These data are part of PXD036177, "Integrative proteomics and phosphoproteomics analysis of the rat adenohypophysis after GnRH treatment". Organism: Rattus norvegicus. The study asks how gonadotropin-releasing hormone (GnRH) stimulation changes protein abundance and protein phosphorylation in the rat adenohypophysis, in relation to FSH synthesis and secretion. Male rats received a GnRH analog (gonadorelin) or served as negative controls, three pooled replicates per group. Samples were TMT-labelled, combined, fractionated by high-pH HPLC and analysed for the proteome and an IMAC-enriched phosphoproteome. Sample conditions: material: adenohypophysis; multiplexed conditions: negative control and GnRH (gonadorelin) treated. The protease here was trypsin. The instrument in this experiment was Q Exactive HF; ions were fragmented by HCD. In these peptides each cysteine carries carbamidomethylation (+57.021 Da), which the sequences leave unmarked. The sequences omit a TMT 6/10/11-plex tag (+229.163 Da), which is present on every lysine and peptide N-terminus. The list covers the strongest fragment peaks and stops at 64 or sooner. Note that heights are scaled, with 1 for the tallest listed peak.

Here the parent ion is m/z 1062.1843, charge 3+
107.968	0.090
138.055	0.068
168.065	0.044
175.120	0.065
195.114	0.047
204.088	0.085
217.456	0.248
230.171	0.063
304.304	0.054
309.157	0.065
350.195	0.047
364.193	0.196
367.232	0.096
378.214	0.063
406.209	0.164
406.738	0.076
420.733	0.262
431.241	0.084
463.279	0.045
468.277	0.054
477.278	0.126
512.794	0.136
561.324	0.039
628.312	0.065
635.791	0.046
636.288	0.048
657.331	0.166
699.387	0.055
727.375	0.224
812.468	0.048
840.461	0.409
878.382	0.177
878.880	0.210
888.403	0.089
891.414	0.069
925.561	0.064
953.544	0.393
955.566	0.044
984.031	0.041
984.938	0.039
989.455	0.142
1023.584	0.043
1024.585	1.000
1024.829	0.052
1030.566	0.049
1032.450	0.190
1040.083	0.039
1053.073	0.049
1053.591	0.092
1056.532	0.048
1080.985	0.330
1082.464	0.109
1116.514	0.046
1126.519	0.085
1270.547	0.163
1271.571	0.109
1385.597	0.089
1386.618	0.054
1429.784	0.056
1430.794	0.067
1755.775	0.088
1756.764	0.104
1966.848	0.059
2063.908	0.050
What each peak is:
y1 +R	175.120
y4 +GQA	431.241
y6 +PE	657.331
y8 +CA	888.403
y9 +T	989.455
y10 +H	1126.519
y12 +GS	1270.547
y12²⁺	635.791
y13 +D	1385.597
y16 +PCL	1755.775
y16²⁺	878.382
y18 +PN	1966.848
y19 +P	2063.908
y19²⁺	1032.450
y20²⁺ +P	1080.985
y21²⁺ +A	1116.514
b1 +H	367.232
b2 +T	468.277
b3 +C	628.312
b4 +V	727.375
b4²⁺	364.193
b5 +L	840.461
b5²⁺	420.733
b6 +I	953.544
b6²⁺	477.278
b7 +A	1024.585
b7²⁺	512.794
b8²⁺ +P	561.324
b11 +PPN	1429.784
a4	699.387
a5	812.468
int. PP	195.114
int. PPN	309.157
int. PPPN	406.209
tag ion	230.171
y12²⁺+i	636.288
y16²⁺+i	878.880
b11+i	1430.794
Peptide: HTCVLIAPPPNPCLDGSHTCAPEGQAR (confidence 99%)
Modifications: only the fixed ones; Molecular formula: C131[13C]4H215N40[15N]O42S3; Error: +3.0 ppm; Intensity explained: 76%; Backbone bonds with an ion: 18 of 26; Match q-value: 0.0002; Protein: Nidogen-2 (Nid2, B5DFC9); Position in protein: 856-882; Organism: Rattus norvegicus; Order taken from the database: P10-N11, P12-L14, G16-S17, C20-A21, P22-E23, G24-A26